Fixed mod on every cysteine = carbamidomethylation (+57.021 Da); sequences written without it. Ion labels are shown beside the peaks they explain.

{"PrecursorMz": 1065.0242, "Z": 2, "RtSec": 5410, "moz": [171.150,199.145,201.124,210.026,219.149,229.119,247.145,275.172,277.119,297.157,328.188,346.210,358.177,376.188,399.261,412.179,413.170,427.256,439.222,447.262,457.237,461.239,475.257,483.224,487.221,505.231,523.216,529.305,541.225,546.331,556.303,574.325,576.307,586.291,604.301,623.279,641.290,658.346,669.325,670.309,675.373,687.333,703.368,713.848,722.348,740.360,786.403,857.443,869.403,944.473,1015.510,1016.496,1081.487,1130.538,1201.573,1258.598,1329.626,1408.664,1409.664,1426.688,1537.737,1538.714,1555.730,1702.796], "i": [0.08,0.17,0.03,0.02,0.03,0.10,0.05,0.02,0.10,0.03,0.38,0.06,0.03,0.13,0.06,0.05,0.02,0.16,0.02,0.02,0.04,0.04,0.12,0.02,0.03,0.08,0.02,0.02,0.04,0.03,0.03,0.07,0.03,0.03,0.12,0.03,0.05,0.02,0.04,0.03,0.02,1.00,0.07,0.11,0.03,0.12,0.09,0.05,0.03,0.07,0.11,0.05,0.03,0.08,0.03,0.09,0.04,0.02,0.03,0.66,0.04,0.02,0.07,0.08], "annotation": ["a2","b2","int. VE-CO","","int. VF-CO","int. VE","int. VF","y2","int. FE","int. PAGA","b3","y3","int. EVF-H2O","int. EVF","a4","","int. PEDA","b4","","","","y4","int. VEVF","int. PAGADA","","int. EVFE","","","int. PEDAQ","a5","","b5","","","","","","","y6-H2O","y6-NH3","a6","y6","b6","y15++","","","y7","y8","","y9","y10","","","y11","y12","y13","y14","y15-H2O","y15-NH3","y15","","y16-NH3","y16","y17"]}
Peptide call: VVEVFEPAGADASAVPEDAQK (99%)
PTMs: none
Molecular formula: C93H145N23O34
Cleavages seen: 17 of 20
Measured neutral mass: 2128.034 Da
Order taken from the database: P16-E17, Q20-K21

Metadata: Proteins were proteolysed with trypsin. Source instrument: Q Exactive.